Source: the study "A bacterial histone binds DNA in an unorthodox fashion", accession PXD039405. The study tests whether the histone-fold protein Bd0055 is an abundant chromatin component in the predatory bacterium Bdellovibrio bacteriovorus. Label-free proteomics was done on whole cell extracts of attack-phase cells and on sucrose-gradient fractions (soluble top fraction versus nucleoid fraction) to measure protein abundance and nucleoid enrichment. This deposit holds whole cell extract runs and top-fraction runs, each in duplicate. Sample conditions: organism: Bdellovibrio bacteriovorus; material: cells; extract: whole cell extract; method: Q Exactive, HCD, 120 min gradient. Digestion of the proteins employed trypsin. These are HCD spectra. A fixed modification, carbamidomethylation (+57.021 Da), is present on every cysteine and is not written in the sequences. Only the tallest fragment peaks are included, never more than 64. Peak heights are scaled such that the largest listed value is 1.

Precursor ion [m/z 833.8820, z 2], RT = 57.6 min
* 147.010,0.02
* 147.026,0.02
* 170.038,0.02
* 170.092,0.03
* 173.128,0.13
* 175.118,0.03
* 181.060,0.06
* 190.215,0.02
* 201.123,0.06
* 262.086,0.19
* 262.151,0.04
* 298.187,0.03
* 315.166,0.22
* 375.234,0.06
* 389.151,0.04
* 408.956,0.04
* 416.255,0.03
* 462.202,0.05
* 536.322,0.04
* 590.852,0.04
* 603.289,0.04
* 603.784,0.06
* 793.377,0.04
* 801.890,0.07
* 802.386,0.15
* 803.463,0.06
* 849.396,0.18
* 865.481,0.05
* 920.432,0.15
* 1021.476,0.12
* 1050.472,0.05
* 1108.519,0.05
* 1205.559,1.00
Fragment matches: a2 = 173.13 | y1 = 175.12 | b2 = 201.12 | int(NM(+15.99)) = 262.09 | y2 = 262.15 | b3 = 315.17 | y3 = 375.23 | b4 = 462.20 | y11^2 = 603.29 | y7 = 849.40 | y8 = 920.43 | y9 = 1021.48 | y10 = 1108.52 | y11 = 1205.56
Ranking:
1. TVNM(+15.99)PSTATEEDISR | 0.99
Modified residues: oxidation on M4 | Calculated mass: 1665.7516 Da | Precursor error: -1.3 ppm | Cleavages seen: 10 of 14 | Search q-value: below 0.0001 | Protein match: Vitamin B12-dependent ribonucleotide reductase (nrdJ, Q6MNP6) | Protein positions: 677-691 | Stretches of unproven order: T1-V2, T9-D12